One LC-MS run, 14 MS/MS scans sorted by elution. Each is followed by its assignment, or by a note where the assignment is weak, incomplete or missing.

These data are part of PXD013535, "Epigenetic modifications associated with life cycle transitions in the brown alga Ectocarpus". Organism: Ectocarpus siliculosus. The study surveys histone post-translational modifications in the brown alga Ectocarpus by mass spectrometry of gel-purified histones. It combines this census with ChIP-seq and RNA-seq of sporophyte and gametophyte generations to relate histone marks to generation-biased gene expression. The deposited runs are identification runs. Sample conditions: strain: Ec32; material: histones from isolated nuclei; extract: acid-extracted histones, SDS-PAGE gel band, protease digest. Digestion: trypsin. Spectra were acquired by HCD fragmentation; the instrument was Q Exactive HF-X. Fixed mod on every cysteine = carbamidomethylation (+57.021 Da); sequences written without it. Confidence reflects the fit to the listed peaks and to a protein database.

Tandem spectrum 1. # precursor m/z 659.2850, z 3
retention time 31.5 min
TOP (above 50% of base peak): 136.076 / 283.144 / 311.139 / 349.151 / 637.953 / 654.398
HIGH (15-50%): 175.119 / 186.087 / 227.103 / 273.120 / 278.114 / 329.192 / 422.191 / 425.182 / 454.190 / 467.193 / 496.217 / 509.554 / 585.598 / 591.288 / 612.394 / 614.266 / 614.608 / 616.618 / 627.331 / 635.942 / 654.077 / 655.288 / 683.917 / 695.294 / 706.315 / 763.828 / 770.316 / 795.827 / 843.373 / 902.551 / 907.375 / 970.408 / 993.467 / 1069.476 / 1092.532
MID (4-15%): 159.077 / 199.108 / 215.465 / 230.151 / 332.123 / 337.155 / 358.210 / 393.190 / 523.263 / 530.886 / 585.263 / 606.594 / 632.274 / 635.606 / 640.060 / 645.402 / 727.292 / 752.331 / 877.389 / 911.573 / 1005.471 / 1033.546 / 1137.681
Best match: ASGGLHNDM[Oxidation]AVHDFDM[Oxidation]AR, confident
Peak annotations:
mz,ion
159.077,b2
175.119,y1
273.120,b4
329.192,y3-CH4SO
393.190,y3
422.191,y7-CH4SO²⁺
454.190,y7²⁺
523.263,b6
591.288,y5-CH4SO
606.594,y16³⁺
635.606,y17³⁺
635.942,y17³⁺ 13C
637.953,prec-CH4SO³⁺
655.288,y5
695.294,y12-CH4SO²⁺
706.315,y6-CH4SO
727.292,y12²⁺
752.331,b8
763.828,y13-CH4SO²⁺
770.316,y6
795.827,y13²⁺
843.373,y7-CH4SO
907.375,y7
970.408,b10
1005.471,b11-CH4SO
1069.476,b11

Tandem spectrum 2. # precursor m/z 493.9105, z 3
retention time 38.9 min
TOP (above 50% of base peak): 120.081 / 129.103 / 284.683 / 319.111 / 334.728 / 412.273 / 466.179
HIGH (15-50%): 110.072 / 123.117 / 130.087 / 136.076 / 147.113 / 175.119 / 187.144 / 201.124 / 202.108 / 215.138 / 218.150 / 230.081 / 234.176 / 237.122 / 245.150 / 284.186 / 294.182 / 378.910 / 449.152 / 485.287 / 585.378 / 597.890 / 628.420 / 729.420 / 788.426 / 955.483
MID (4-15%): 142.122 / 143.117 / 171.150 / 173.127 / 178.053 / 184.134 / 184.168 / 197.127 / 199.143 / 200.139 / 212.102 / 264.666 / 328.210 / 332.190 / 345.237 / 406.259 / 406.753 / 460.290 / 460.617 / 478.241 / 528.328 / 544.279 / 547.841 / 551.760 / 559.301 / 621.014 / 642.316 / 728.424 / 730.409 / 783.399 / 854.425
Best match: ITYM[Oxidation]TAAHDLEAK, confident
Peak annotations:
mz,ion
110.072,Imm-H
129.103,y1-H2O
130.087,y1-NH3
136.076,Imm-Y
147.113,y1
187.144,a2
197.127,b2-H2O
200.139,y2-H2O
201.124,y2-NH3
215.138,b2
218.150,y2
478.241,y9²⁺
551.760,y10²⁺
783.399,y7
854.425,y8
955.483,y9

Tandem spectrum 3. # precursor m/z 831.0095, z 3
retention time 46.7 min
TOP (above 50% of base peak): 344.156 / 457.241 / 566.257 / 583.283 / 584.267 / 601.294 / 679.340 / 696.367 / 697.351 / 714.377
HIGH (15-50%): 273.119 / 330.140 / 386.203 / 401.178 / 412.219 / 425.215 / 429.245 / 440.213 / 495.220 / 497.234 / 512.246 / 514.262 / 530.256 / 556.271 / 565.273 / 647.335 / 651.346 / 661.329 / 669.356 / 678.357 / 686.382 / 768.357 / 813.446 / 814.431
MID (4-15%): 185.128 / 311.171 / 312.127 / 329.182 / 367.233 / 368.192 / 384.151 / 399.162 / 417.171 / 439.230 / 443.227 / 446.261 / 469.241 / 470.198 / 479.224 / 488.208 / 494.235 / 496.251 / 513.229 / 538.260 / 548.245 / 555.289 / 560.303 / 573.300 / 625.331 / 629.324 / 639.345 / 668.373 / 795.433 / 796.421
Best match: DNTGDEEDNKDETM[Oxidation]IPVDYM[Oxidation]K, tentative
Peak annotations:
mz,ion
556.271,y9-H2O²⁺
565.273,y9²⁺
768.357,y6

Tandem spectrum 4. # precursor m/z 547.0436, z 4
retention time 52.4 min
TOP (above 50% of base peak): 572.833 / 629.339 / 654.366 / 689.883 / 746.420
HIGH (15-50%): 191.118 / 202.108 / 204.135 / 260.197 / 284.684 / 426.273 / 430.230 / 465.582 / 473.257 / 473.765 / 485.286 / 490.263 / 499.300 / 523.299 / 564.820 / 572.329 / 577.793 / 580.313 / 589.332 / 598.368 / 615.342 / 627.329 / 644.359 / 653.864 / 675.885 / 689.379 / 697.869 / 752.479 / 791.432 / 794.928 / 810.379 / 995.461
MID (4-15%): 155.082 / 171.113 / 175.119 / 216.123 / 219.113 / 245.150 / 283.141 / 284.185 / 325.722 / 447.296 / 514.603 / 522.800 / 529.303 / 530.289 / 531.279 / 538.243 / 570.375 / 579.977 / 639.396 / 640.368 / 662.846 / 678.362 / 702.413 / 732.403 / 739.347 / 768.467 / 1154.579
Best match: RRLEQGFLGAEHFLTPEGK, fairly confident
Peak annotations:
mz,ion
204.135,y2
430.230,y4
465.582,b12³⁺
514.603,b13³⁺
529.303,b9²⁺
531.279,y5
564.820,b10²⁺
627.329,y6-NH3
629.339,b11²⁺
644.359,y6
697.869,b12²⁺
791.432,y7

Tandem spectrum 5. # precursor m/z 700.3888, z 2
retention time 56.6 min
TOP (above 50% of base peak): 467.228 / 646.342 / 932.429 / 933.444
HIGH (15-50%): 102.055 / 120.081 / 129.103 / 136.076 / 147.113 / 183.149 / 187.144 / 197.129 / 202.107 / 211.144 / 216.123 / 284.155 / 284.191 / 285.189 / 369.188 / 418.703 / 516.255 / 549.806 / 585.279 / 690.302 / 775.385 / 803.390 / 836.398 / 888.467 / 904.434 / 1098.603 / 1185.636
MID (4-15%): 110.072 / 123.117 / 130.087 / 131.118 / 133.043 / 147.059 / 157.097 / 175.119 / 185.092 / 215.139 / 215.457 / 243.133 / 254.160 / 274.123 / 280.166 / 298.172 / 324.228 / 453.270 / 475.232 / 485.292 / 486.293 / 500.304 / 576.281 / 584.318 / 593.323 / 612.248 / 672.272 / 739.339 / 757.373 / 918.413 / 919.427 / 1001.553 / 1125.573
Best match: LTSPLLEPSSVEK, confident
Peak annotations:
mz,ion
102.055,Imm-E
129.103,y1-H2O
130.087,y1-NH3
147.113,y1
187.144,a2
197.129,b2-H2O
215.139,b2
324.228,int(PLL)
453.270,int(PLLE)
549.806,y10²⁺
584.318,y11-H2O²⁺
593.323,y11²⁺
646.342,y6
757.373,y7-H2O
775.385,y7
888.467,y8
1001.553,y9
1098.603,y10
1185.636,y11

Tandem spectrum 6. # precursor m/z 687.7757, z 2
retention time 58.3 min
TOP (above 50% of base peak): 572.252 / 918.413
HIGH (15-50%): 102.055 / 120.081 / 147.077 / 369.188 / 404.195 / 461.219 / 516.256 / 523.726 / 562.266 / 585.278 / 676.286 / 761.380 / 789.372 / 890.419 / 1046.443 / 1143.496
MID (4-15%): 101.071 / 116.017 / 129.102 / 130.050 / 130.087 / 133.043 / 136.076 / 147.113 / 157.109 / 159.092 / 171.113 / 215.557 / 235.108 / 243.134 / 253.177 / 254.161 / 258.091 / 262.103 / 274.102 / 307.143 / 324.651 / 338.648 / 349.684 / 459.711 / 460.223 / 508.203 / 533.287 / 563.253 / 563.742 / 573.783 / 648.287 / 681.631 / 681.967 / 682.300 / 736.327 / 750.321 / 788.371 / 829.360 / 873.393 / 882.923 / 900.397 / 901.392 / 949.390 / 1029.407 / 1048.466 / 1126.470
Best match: TGDTFSGNAFDDQ, fairly confident
Peak annotations:
mz,ion
101.071,Imm-Q
120.081,Imm-F
130.050,y1-NH3
147.077,y1
262.103,y2
274.102,b3

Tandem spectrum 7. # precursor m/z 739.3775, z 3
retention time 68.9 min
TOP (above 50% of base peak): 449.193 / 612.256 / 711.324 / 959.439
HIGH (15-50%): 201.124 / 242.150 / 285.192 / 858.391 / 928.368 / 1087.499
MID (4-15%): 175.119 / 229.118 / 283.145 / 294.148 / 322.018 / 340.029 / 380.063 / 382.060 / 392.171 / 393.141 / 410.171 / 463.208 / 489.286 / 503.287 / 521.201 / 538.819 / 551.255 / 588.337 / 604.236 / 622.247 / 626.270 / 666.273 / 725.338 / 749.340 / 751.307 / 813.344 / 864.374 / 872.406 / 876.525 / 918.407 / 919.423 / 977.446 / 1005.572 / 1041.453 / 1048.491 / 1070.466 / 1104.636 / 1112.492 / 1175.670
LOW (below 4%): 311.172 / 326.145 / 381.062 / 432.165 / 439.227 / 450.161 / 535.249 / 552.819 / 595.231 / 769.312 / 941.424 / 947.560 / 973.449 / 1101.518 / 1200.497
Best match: DIK[Methyl]EKLTYVALDFDQEM[Oxidation]K, tentative; or DIKEK[Methyl]LTYVALDFDQEM[Oxidation]K, tentative
These differ only in where the modification sits.
Peak annotations (first sequence):
mz,ion
201.124,a2
229.118,b2
294.148,y2
503.287,b8²⁺
551.255,y4
552.819,b9²⁺
588.337,b10²⁺
666.273,y5
813.344,y6
864.374,y7-CH4SO
928.368,y7
1005.572,b8
1041.453,y8
1048.491,y9-CH4SO
1104.636,b9
1112.492,y9
1175.670,b10

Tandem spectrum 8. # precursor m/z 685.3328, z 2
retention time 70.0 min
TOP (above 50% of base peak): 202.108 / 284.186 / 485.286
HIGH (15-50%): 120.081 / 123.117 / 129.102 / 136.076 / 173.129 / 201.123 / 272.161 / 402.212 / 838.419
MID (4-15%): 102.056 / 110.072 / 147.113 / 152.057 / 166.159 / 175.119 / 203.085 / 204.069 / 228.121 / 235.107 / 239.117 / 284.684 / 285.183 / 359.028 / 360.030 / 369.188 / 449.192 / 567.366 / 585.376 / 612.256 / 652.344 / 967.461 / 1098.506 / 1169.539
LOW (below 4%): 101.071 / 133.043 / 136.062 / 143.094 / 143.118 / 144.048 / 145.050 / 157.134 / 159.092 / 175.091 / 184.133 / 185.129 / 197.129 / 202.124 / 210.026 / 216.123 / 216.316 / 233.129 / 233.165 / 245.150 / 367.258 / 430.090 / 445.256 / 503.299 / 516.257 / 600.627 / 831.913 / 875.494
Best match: SLAMEWGSYGIR, confident
Peak annotations:
mz,ion
102.056,Imm-E
136.076,Imm-Y
159.092,Imm-W
173.129,a2
175.119,y1
201.123,b2
272.161,b3
652.344,y6
838.419,y7
967.461,y8
1098.506,y9
1169.539,y10

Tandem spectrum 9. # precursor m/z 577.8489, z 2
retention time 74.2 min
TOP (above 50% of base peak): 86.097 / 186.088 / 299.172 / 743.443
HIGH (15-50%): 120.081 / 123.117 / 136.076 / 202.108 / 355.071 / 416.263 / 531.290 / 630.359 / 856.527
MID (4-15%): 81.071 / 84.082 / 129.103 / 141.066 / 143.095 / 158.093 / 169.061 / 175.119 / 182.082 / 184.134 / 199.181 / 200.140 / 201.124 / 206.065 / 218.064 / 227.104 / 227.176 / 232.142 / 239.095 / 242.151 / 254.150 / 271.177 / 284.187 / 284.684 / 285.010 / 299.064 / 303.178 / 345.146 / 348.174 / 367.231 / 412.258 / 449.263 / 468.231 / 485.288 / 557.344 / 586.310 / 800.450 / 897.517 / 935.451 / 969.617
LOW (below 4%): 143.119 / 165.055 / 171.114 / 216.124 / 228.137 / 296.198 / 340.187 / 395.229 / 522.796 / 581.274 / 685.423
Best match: ANILLVDLAGR, confident
Peak annotations:
mz,ion
86.097,Imm-L/I
158.093,a2
169.061,b2-NH3
175.119,y1
186.088,b2
199.181,int(IL-CO)
200.140,int(NI-CO)
227.176,int(IL)
228.137,int(NI)
232.142,y2
242.151,int(LAG)
271.177,a3
299.172,b3
303.178,y3
395.229,b4-NH3
412.258,b4
416.263,y4
531.290,y5
630.359,y6
743.443,y7
856.527,y8
969.617,y9

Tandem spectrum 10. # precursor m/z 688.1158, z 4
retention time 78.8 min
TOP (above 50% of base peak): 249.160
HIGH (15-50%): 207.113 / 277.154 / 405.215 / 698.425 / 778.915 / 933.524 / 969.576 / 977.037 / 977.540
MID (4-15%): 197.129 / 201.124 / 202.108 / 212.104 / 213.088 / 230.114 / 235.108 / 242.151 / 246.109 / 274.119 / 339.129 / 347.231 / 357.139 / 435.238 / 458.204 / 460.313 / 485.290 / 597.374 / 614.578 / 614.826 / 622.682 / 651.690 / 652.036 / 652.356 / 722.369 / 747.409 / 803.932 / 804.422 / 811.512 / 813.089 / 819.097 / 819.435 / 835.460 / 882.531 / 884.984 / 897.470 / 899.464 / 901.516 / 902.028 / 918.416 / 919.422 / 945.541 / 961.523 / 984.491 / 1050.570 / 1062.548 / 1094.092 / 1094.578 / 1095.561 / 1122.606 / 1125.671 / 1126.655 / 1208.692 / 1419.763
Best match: YIQTGSFSPVLHFM[Oxidation]GVSALTHLSIK, confident
Peak annotations:
mz,ion
197.129,int(PV)
201.124,int(LS)
207.113,int(SF-CO)
212.104,int(QT-H2O)
230.114,int(QT)
235.108,int(SF)
242.151,int(IQ)
246.109,int(TGS)
249.160,a2
277.154,b2
347.231,y3
405.215,b3
460.313,y4
485.290,y9²⁺
597.374,y5
622.682,y17³⁺
651.690,y18³⁺
698.425,y6
778.915,y14²⁺
811.512,y7
835.460,y15²⁺
882.531,y8
884.984,y16²⁺
901.516,y17-CH4SO²⁺
933.524,y17²⁺
969.576,y9
977.037,y18²⁺
977.540,y18²⁺ 13C
1050.570,y19²⁺
1094.092,y20²⁺
1122.606,y21²⁺
1125.671,y11
1419.763,y13

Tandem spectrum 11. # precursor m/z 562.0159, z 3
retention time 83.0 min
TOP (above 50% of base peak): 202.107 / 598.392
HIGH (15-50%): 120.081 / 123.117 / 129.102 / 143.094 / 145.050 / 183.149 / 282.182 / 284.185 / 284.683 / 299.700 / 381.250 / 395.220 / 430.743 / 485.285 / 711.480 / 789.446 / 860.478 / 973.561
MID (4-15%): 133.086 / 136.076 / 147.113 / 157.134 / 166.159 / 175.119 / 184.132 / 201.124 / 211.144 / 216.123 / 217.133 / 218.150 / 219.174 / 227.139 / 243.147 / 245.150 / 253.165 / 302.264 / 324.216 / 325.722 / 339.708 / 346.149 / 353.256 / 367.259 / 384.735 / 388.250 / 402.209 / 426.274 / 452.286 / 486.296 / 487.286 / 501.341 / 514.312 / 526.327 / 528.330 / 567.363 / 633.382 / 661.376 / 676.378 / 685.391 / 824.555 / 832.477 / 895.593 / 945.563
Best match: IRPFFQALIPIAVAK, confident
Peak annotations:
mz,ion
120.081,Imm-F
129.102,y1-H2O
147.113,y1
175.119,b3-H2O²⁺
183.149,int(IP-CO)
201.124,y2-NH3
211.144,int(IP)
218.150,y2
253.165,b2-NH3
282.182,int(PIA)
299.700,y6²⁺
381.250,int(PIAV)
388.250,y4
395.220,b6²⁺
426.274,int(QALI)
430.743,b7²⁺
452.286,int(PIAVA)
487.286,b8²⁺
501.341,y5
514.312,b4
598.392,y6
633.382,a5
661.376,b5
711.480,y7
789.446,b6
824.555,y8
832.477,a7
860.478,b7
895.593,y9
945.563,a8
973.561,b8

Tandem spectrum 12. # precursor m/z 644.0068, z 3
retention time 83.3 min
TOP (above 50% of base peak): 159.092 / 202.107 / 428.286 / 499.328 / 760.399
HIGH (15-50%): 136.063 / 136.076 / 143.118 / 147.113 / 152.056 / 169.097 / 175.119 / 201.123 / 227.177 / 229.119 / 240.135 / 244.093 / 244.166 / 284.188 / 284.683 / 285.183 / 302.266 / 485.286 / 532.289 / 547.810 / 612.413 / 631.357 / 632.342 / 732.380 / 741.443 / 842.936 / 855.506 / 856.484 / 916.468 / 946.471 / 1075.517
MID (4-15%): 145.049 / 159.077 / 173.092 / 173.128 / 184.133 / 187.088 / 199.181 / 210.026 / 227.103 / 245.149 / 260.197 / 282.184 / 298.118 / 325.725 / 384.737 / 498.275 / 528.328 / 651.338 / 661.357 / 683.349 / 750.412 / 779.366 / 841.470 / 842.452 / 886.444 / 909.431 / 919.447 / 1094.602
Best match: DRFLVEWENEIAPAIK, confident
Peak annotations:
mz,ion
147.113,y1
159.092,Imm-W
240.135,int(APA)
260.197,y2
428.286,y4
499.328,y5
532.289,b4
612.413,y6
631.357,b5
741.443,y7
760.399,b6
855.506,y8
946.471,b7
1075.517,b8

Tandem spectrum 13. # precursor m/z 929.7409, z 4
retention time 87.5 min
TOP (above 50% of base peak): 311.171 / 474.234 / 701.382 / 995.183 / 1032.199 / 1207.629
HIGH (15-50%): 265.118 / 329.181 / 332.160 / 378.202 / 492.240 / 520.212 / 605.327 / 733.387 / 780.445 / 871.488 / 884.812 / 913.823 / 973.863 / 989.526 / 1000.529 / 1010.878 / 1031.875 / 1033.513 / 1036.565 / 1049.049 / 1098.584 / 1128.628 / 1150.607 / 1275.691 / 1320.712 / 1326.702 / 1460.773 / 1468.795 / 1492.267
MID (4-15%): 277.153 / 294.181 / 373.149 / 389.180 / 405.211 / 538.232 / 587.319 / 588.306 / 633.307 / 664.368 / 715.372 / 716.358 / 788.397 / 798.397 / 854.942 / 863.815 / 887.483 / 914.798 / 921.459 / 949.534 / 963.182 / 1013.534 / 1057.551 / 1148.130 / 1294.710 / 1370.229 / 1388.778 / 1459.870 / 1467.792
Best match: NLTYLQPFSPM[Oxidation]LVVAHTNDVALFKEGLPASDAIK, fairly confident
Peak annotations:
mz,ion
265.118,int(TY)
277.153,int(YL)
311.171,b3-H2O
329.181,b3
332.160,int(PFS)
378.202,int(LTY)
405.211,int(YLQ)
474.234,b4-H2O
492.240,b4
587.319,b5-H2O
588.306,b5-NH3
605.327,b5
701.382,y7
715.372,b6-H2O
716.358,b6-NH3
733.387,b6
871.488,y9
884.812,y25³⁺
913.823,y26³⁺
995.183,y28³⁺
1000.529,y10
1013.534,y19²⁺
1049.049,y20²⁺
1098.584,y21²⁺
1128.628,y11
1148.130,y22²⁺
1275.691,y12
1294.710,y25-CH4SO²⁺
1326.702,y25²⁺
1370.229,y26²⁺
1388.778,y13
1492.267,y28²⁺

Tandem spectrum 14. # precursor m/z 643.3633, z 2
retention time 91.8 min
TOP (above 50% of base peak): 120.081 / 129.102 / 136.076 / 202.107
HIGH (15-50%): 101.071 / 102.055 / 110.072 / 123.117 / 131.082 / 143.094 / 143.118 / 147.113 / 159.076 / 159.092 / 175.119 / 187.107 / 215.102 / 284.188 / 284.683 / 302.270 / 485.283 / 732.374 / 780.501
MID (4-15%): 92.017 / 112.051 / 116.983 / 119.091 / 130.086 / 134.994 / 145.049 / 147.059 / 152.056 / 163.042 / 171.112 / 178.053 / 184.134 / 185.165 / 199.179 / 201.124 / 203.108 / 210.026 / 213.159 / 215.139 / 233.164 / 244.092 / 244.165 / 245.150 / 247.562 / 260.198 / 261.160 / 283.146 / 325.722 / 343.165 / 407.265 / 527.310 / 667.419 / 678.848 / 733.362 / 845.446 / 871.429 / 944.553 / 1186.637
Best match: VDQYLFIFLK, confident
Peak annotations:
mz,ion
101.071,Imm-Q
120.081,Imm-F
129.102,y1-H2O
130.086,y1-NH3
136.076,Imm-Y
147.113,y1
187.107,a2
215.102,b2
260.198,y2
343.165,b3
407.265,y3
667.419,y5
780.501,y6
1186.637,y9